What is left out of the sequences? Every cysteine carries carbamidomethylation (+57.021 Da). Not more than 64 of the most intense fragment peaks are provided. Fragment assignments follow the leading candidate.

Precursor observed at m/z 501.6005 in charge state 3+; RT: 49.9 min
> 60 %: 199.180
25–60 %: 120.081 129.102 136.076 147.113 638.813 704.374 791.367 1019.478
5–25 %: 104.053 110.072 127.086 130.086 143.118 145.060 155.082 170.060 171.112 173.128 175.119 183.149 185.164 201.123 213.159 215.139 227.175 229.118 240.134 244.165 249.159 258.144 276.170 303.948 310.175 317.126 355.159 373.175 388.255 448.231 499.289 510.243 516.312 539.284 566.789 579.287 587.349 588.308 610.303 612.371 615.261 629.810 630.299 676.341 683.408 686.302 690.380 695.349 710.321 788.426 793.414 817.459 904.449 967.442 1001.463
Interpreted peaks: y1 147.113, y2 310.175, y4 539.284, y5 676.341, y6 791.367, y7 904.449, y8 1019.478, y8++ 510.243, y9++ 566.789, y10++ 610.303, y11++ 638.813, y12++ 695.349, b2 227.175, y1-H2O 129.102, y1-NH3 130.086, y8-H2O 1001.463, y11-H2O++ 629.810, y11-NH3++ 630.299, b11-H2O++ 588.308, a2 199.180, LG-CO internal 143.118, GS internal 145.060, LG internal 171.112, SI-CO internal 173.128, SI internal 201.123, ID internal 229.118, LGS-H2O internal 240.134, LGS internal 258.144, immonium H 110.072, immonium Y 136.076
Ranking:
1. LLGSIDIDHTQYK (near certain, 99%)
Formula: C67H107N17O22 | Mass error: +1.3 ppm

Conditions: organism=Mus musculus. Cleaved with trypsin. The instrument in this experiment was Q Exactive HF; ions were fragmented by HCD.